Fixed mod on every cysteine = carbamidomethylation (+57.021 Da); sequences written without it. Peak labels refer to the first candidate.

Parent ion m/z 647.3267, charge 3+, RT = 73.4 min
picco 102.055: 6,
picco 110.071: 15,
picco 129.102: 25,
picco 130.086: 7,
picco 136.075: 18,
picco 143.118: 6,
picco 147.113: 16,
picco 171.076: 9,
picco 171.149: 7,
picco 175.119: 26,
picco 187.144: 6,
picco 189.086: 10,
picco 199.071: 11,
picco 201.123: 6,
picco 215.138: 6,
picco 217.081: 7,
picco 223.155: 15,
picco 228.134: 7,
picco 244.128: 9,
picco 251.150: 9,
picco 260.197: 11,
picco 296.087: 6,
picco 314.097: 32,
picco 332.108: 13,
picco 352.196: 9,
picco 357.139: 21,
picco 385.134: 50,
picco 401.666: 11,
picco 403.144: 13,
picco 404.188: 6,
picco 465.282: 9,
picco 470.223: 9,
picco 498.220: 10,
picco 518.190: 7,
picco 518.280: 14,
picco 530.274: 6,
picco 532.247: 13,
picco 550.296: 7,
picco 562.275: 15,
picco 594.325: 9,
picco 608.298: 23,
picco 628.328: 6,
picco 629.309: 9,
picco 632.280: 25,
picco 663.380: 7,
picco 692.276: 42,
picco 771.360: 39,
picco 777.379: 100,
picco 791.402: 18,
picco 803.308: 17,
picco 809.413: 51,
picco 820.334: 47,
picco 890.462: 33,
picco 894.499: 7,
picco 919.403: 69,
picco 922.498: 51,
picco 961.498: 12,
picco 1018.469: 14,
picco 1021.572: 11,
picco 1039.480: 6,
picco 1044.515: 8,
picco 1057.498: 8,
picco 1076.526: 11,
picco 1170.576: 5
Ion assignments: 175.119 [y1 +R], 404.188 [y3 +ND], 532.247 [y4 +Q], 692.276 [y5 +C], 820.334 [y6 +Q], 919.403 [y7 +V], 1018.469 [y8 +V], 215.138 [b2 +LT], 352.196 [b3 +H], 465.282 [b4 +I], 594.325 [b5 +E], 809.413 [b7 +TN], 922.498 [b8 +I], 1021.572 [b9 +V], 803.308 [y6-NH3], 401.666 [y6-H2O 2+], 791.402 [b7-H2O], 187.144 [a2], 894.499 [a8], 102.055 [Imm-E], 110.071 [Imm-H]
Candidate: LTHIETNIVVQCQNDR
Posterior probability: 50%
Next best: ITHIETNIVVQCQNDR [50%]
Neutral mass: 1938.958 Da
Probable co-eluting peptide: ESDAIMQEELK, charge 2, m/z 646.81; its peaks: 147.113 [y1], 217.081 [b2], 260.197 [y2], 332.108 [b3], 403.144 [b4], 518.280 [y4], 777.379 [y6], 890.462 [y7], 961.498 [y8], 1076.526 [y9]

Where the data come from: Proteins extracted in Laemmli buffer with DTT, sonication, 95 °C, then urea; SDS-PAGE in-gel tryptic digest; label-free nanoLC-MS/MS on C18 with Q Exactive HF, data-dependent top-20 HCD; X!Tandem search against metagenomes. Experimental condition: organism: microbial mat metagenome (Epsilon- and Gammaproteobacteria); material: filamentous microbial biofilm; setting: shallow-water marine gas vent, about 3 m depth; extract: total protein, Laemmli buffer and urea, in-gel trypsin digest; method: label-free nanoLC-MS/MS, C18, Q Exactive HF, data-dependent acquisition. The proteins underwent trypsin digestion.